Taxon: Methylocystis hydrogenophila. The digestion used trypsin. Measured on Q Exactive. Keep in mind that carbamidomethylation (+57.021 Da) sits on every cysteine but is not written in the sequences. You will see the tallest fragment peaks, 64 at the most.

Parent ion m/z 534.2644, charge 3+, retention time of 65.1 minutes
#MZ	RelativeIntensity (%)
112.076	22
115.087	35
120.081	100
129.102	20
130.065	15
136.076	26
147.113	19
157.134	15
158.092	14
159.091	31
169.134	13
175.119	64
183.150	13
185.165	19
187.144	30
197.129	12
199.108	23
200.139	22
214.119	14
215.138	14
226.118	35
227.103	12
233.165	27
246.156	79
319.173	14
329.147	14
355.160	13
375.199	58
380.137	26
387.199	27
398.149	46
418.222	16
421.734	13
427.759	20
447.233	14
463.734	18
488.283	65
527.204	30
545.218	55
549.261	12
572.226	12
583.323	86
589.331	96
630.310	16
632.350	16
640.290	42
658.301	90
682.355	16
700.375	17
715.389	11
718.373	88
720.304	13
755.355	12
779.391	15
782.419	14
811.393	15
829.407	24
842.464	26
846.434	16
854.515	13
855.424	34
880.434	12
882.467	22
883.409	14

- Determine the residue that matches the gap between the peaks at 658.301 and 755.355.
  The separation is 97.054, consistent with proline (P) at residue mass 97.053.

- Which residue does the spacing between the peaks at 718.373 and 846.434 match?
  The residue matching the gap of 128.061 is glutamine (Q), residue mass 128.059.

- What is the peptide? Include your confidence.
  EMHFLPQETLEAR - confident

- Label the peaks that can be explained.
  120.08 [immonium F]; 158.09 [y1-NH3]; 175.12 [y1]; 187.14 [int(TL-CO)]; 197.13 [int(TL-H2O)]; 215.14 [int(TL)]; 226.12 [int(PQ)]; 246.16 [y2]; 355.16 [int(PQE)]; 375.20 [y3]; 380.14 [b3-H2O]; 398.15 [b3]; 463.73 [y8-NH3^2]; 488.28 [y4]; 527.20 [b4-H2O]; 545.22 [b4]; 589.33 [y5]; 630.31 [a5]; 640.29 [b5-H2O]; 658.30 [b5]; 718.37 [y6]; 755.36 [b6]; 829.41 [y7-NH3]; 846.43 [y7]; 855.42 [a7]; 883.41 [b7]

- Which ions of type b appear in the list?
  b3, b4, b5, b6 and b7.

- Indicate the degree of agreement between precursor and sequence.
  From the calculated m/z, 534.2645, an error of -0.1 ppm follows.

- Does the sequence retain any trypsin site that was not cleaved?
  Missed cleavages: none.